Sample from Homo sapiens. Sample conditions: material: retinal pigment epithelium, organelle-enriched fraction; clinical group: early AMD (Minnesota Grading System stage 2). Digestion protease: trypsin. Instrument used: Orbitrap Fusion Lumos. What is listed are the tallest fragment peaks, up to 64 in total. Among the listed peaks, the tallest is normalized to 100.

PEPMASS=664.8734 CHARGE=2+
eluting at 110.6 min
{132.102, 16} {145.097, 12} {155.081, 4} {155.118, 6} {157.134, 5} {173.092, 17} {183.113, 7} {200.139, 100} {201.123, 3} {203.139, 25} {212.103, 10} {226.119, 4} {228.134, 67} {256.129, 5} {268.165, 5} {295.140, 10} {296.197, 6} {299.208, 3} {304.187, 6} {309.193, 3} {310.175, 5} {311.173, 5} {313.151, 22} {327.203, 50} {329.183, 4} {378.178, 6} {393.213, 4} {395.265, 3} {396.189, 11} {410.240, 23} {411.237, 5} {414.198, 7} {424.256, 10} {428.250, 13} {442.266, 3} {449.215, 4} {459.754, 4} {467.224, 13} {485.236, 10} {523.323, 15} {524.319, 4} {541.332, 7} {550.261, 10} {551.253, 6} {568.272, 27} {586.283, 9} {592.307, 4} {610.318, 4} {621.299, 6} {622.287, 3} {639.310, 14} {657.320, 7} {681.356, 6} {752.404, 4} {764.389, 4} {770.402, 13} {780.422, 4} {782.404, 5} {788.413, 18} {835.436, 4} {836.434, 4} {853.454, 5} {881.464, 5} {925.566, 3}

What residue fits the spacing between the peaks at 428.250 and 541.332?
It works out to 113.082, which fits leucine or isoleucine (L/I) (residue mass 113.084).

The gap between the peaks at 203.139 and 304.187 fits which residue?
The interval measures 101.048 and matches threonine (T), residue mass 101.048.

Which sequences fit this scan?
NLVTLPNTTATAI
Reliability: 99%

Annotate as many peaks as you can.
132.102 [y1]; 145.097 [internal TA-28]; 155.081 [internal TA-18]; 173.092 [internal TA]; 183.113 [internal VT-18]; 200.139 [a2]; 201.123 [internal VT]; 203.139 [y2]; 212.103 [internal PN]; 228.134 [b2]; 295.140 [internal PNT-18]; 299.208 [a3]; 304.187 [y3]; 309.193 [b3-18]; 310.175 [b3-17]; 313.151 [internal PNT]; 327.203 [b3]; 410.240 [b4-18]; 414.198 [internal PNTT]; 428.250 [b4]; 485.236 [internal PNTTA]; 523.323 [b5-18]; 541.332 [b5]; 586.283 [internal PNTTAT]; 770.402 [y8-18]; 788.413 [y8]

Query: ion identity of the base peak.
The ion at m/z 200.139 is a2, corresponding to the first 2 residues (NL), charge 1+, minus CO.

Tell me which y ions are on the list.
y1, y2, y3 and y8.

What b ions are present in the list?
b2, b3, b4 and b5.